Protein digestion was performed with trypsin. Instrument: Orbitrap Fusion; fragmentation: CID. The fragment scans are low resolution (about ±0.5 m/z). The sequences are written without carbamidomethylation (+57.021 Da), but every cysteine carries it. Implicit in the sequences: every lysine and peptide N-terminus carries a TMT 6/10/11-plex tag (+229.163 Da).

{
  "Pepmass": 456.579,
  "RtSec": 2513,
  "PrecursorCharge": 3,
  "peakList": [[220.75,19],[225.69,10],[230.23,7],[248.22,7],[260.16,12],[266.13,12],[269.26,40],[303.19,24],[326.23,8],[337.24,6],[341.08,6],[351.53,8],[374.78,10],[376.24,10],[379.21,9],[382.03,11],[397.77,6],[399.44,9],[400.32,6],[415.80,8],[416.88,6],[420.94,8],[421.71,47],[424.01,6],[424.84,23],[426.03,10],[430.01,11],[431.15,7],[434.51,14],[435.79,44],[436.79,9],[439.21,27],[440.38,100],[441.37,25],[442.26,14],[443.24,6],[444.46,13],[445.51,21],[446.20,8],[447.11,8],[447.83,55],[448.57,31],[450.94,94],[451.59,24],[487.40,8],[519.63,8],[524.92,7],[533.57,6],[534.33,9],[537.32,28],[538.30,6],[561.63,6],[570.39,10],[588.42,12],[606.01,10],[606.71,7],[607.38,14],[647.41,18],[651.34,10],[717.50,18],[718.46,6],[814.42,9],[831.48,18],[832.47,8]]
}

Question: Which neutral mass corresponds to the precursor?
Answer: The neutral mass is 1366.715 Da, from (m/z − 1.00728) × 3.

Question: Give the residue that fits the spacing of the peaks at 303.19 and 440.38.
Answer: A residue mass of 137.06, that of histidine (H), matches the observed gap of 137.19.

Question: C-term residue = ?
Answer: R, that is, arginine.

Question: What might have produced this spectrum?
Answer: GLSTENPHGAR [99%]

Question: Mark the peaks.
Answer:
- 303.19: y3+
- 440.38: y4+
- 220.75: y4++
- 537.32: y5+
- 269.26: y5++
- 651.34: y6+
- 326.23: y6++
- 487.40: b3+
- 588.42: b4+
- 717.50: b5+
- 831.48: b6+
- 533.57: b8++
- 570.39: b4-H2O+
- 450.94: precursor-H2O+++
- 538.30: y5+ isotope
- 718.46: b5+ isotope
- 832.47: b6+ isotope

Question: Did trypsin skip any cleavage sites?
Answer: No, none.

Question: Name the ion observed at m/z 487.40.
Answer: The ion observed at m/z 487.40 is b3+. It represents the first 3 residues (GLS), charge 1+.

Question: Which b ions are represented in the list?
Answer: b3, b4, b5, b6 and b8.